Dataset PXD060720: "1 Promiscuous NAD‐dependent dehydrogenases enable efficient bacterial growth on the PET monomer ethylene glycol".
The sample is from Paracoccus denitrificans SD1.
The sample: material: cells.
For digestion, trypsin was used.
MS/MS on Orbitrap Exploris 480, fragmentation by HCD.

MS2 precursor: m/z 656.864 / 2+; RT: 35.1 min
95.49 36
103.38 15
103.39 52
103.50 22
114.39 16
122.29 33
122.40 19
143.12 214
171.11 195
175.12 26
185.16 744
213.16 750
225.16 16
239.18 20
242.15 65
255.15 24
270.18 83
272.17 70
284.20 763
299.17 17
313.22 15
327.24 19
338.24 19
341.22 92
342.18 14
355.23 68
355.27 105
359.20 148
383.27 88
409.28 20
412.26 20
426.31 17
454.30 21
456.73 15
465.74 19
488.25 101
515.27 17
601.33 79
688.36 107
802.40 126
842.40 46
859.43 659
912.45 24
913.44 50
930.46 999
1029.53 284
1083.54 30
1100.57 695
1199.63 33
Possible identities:
1. IVAVAGNSIESPR	0.99
Elemental formula: C56H97N17O19
Calculated mass: 1311.7147 Da
Cleavages seen: 12 of 12
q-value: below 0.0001
Protein: Glucose-methanol-choline oxidoreductase (Pden_4710, A1BB77)
Position in protein: 267-279
Ion assignments: 930.46 y9; 284.20 b3; 213.16 b2; 185.16 a2; 1100.57 y11; 859.43 y8; 1029.53 y10; 143.12 VA-CO internal; 171.11 VA internal; 359.20 y3; 802.40 y7; 688.36 y6; 355.27 a4; 488.25 y4; 341.22 VAVA internal; 383.27 b4; 270.18 VAV internal; 601.33 y5; 272.17 y2; 242.15 AVA internal; 913.44 y9-NH3; 842.40 y8-NH3; 1199.63 y12; 1083.54 y11-NH3; 175.12 y1; 912.45 y9-H2O; 255.15 y2-NH3; 454.30 b5; 465.74 y9++; 515.27 y10++; 299.17 AVAG internal; 426.31 a5; 456.73 y9-H2O++; 342.18 y3-NH3